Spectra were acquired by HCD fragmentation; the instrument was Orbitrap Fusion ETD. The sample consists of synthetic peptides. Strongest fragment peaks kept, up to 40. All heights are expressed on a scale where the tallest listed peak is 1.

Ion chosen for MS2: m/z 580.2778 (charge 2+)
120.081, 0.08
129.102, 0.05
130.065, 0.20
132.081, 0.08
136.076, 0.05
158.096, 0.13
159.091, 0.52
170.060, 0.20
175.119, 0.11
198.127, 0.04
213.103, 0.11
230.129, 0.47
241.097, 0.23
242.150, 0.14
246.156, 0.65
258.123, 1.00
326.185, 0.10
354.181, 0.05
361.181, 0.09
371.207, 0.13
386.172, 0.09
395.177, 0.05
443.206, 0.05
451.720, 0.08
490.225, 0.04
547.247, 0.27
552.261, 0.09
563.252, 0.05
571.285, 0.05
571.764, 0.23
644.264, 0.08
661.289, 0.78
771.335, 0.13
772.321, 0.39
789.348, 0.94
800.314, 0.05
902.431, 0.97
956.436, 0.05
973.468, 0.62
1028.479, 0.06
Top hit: WAIQNGEDAR (high)
Modified residues: none; Elemental formula: C49H74N16O17; Calculated mass: 1158.5418 Da; Precursor mass error: -0.6 ppm; Matched intensity: 83%; Bonds covered: 9 of 9; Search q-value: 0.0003; Neutral mass: 1158.541 Da; Order not fixed by the main ion series: none
Peaks accounted for:
120.081, 0.08 "?"
129.102, 0.05 "?"
130.065, 0.20 "?"
132.081, 0.08 "?"
136.076, 0.05 "?"
158.096, 0.13 "?"
159.091, 0.52 "imm. W"
170.060, 0.20 "?"
175.119, 0.11 "y1"
198.127, 0.04 "?"
213.103, 0.11 "?"
230.129, 0.47 "a2"
241.097, 0.23 "?"
242.150, 0.14 "internal IQ"
246.156, 0.65 "y2"
258.123, 1.00 "b2"
326.185, 0.10 "?"
354.181, 0.05 "?"
361.181, 0.09 "y3"
371.207, 0.13 "b3"
386.172, 0.09 "y7-H2O++"
395.177, 0.05 "y7++"
443.206, 0.05 "y8-NH3++"
451.720, 0.08 "y8++"
490.225, 0.04 "y4"
547.247, 0.27 "y5"
552.261, 0.09 "?"
563.252, 0.05 "?"
571.285, 0.05 "?"
571.764, 0.23 "parent-NH3++"
644.264, 0.08 "y6-NH3"
661.289, 0.78 "y6"
771.335, 0.13 "y7-H2O"
772.321, 0.39 "y7-NH3"
789.348, 0.94 "y7"
800.314, 0.05 "?"
902.431, 0.97 "y8"
956.436, 0.05 "y9-NH3"
973.468, 0.62 "y9"
1028.479, 0.06 "?"